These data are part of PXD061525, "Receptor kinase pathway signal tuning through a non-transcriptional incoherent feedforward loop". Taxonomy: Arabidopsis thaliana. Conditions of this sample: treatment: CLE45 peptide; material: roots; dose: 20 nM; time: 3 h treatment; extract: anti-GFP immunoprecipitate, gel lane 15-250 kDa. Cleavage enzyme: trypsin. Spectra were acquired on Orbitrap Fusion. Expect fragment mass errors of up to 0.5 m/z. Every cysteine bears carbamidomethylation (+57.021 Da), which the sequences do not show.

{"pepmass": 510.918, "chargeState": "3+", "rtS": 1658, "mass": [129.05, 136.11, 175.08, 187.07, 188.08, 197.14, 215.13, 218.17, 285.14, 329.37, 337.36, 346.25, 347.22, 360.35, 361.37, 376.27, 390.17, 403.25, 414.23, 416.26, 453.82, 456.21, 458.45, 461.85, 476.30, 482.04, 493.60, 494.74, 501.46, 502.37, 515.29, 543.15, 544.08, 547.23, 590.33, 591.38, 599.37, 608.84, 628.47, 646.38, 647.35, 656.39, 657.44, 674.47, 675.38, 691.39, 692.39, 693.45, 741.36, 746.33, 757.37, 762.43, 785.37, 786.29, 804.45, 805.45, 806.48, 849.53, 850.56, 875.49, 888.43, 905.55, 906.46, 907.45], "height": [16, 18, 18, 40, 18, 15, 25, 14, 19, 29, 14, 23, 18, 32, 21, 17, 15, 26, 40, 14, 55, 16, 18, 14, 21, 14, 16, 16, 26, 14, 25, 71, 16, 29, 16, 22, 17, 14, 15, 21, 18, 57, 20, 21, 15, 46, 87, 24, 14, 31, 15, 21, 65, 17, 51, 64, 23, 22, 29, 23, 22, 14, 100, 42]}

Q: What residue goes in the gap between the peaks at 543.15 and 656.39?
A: The spacing comes out at 113.24. That corresponds to leucine or isoleucine (L/I), residue mass 113.08.

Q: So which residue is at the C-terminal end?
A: Lysine, written K.

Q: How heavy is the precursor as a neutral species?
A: Computed: 1529.732 Da. Method: (m/z − 1.00728) × 3.

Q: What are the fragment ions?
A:
m/z 129.05: y1-H2O or a1
m/z 218.17: y2
m/z 285.14: b2
m/z 347.22: y3
m/z 414.23: b3
m/z 476.30: y4
m/z 494.74: y9^2+
m/z 515.29: a4
m/z 543.15: b4
m/z 544.08: b4 M+1
m/z 547.23: y5
m/z 656.39: b5
m/z 746.33: y7
m/z 785.37: b6
m/z 786.29: b6 M+1
m/z 875.49: y8

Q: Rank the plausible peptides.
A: RQEELEAQAEEAK (prob. 99%)

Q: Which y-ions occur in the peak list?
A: y2, y3, y4, y5, y7, y8 and y9.

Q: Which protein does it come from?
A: Eukaryotic translation initiation factor 5B (AT9943_LOCUS5686, A0A7G2E3E1), residues 447 to 459 (other genes whose proteins hold it: 11).

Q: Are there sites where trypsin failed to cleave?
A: missed=1; after R1.

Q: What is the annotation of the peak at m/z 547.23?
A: m/z: 547.23 | Ion: y5 | Description: the last 5 residues (AEEAK), charge 1+